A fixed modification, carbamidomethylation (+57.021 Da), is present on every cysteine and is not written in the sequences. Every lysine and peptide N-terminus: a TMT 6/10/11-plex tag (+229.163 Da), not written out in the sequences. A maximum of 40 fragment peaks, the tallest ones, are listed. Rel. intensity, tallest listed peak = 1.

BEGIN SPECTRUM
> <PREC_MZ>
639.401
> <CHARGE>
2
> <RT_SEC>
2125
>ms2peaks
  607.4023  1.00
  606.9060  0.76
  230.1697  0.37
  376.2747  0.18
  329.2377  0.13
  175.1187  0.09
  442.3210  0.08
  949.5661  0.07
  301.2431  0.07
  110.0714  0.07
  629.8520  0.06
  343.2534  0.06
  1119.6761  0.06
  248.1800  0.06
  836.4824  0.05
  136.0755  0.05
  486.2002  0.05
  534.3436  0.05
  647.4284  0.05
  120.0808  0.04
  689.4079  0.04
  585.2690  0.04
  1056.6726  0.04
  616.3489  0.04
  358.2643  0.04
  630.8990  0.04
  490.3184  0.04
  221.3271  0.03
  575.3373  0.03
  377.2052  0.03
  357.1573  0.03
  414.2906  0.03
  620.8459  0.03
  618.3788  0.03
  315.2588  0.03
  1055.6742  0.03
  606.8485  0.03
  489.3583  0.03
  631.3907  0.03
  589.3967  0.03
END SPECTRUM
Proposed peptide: VLFAQNK
Probability: 0.99
Modifications: only the fixed ones
Backbone bonds with an ion: 6 of 6
Order taken from the database: none
Identified fragments: imm(F) (120.0808), whole tag (230.1697), a1 (301.2431), b1 (329.2377), y1-H2O (358.2643), y1 (376.2747), b2 (442.3210), y2 (490.3184), b3 (589.3967), y3 (618.3788), y4 (689.4079), y5 (836.4824), y6 (949.5661)

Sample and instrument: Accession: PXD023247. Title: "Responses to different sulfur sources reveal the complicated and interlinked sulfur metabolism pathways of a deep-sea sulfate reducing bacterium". The analysed material came from Oceanidesulfovibrio marinus. The sample: run type: fraction series; strain: CS1; material: cells. Peptides were generated by digestion with trypsin. The fragmentation method was HCD, and the measurements were made on Q Exactive Plus.